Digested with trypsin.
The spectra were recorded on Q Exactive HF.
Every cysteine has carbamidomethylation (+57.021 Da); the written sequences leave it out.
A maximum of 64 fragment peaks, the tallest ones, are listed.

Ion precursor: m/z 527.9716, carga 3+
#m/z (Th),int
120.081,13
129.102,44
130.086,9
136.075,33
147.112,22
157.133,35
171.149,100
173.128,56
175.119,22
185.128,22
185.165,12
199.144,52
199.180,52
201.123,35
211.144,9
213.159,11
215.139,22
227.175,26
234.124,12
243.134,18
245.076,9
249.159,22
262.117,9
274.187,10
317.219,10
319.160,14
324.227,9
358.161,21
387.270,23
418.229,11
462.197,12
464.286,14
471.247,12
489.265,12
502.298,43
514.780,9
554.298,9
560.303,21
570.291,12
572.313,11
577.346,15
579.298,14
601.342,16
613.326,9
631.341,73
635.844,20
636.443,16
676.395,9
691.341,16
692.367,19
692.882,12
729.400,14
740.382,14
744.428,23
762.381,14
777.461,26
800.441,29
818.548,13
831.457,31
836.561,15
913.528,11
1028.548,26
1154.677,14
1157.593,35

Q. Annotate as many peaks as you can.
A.
147.112 y1 +K
317.219 y3 +GL
464.286 y4 +F
601.342 y5 +H
729.400 y6 +Q
800.441 y7 +A
913.528 y8 +L
1028.548 y9 +D
514.780 y9++
1157.593 y10 +E
579.298 y10++
635.844 y11++ +L
199.144 b2 +VV
129.102 y1-H2O
130.086 y1-NH3
570.291 y10-H2O++
171.149 a2
358.161 int. LED
471.247 int. ILED
120.081 imm F

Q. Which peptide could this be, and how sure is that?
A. VVILEDLAQHFGLK [almost certain, 99%]
Looks chimeric with: NFAEIEIAMAAVGDK/3 at m/z 526.93, with b2 262.117, y3 319.160, y4 418.229, b4 462.197, y5 489.265, y6 560.303, y7 691.341, y8 762.381